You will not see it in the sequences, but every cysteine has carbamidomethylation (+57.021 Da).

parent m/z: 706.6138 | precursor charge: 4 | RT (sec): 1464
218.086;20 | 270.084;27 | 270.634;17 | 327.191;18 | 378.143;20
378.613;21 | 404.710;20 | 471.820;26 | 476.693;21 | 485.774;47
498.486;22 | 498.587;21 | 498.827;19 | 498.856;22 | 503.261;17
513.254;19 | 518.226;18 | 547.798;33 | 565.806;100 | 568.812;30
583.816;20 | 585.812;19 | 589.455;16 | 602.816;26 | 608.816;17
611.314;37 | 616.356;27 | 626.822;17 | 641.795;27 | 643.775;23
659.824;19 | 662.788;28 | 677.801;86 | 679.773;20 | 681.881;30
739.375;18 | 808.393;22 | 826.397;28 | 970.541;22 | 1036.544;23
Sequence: IPASELQSPIWNVFAEAPSAVLENLK, probability 60%; else another sequence or form, probability 40%
Observed mass: 2822.426 Da
Fragment annotation: y(9)^2 = 485.774; y(5) = 616.356; b(10) = 1036.544; y(9) = 970.541; y(11)^2 = 585.812

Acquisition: The sample originates from Gallus gallus. The digestion used trypsin.